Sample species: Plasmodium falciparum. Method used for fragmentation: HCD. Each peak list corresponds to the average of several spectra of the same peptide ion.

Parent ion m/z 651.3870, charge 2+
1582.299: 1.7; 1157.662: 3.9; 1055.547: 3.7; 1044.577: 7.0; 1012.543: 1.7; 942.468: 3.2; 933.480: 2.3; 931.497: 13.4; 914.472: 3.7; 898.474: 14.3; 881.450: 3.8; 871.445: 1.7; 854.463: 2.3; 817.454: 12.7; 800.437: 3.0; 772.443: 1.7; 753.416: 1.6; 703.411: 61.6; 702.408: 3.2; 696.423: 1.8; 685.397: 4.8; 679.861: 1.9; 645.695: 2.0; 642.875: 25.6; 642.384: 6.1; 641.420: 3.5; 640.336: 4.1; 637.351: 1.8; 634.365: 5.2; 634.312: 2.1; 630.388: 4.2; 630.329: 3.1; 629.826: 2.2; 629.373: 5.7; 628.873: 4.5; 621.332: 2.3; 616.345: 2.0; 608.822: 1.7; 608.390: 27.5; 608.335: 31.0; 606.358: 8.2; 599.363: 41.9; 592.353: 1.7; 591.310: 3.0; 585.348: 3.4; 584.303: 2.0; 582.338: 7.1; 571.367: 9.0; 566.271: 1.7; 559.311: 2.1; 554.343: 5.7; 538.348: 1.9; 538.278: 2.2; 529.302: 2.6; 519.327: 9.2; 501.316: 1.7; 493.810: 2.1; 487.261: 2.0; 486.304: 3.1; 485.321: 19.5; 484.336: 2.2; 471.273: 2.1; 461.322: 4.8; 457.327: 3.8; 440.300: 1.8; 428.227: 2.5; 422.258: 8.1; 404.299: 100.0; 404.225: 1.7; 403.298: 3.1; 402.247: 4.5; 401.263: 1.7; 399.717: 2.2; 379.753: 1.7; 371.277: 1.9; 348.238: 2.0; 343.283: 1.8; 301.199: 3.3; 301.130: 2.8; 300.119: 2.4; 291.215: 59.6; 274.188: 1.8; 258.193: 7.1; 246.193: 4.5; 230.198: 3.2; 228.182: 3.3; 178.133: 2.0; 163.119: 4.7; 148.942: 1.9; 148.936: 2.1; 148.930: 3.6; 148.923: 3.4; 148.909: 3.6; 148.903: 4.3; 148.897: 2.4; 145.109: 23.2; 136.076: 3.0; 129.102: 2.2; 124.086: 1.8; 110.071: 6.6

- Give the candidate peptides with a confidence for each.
  [iTRAQ4plex]-LINNPSDLK[iTRAQ4plex]
Probability correct: 0.99

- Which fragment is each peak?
  145.109: tag ion | 230.198: a1 | 258.193: b1 | 274.188: y1-NH3 | 291.215: y1 | 300.119: int PSD | 343.283: a2 | 371.277: b2 | 404.299: y2 | 457.327: a3 | 485.321: b3 | 501.316: y3-H2O | 519.327: y3 | 571.367: a4 | 582.338: b4-NH3 | 599.363: b4 | 606.358: y4 | 642.384: parent-H2O²⁺ | 642.875: parent-NH3²⁺ | 685.397: y5-H2O | 696.423: b5 | 703.411: y5 | 817.454: y6 | 881.450: b7-NH3 | 898.474: b7 | 914.472: y7-NH3 | 931.497: y7 | 1044.577: y8

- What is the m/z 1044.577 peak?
  The ion observed at m/z 1044.577 is y8. It represents the last 8 residues (INNPSDLK), charge 1+.

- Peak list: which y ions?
  y1, y2, y3, y4, y5, y6, y7 and y8.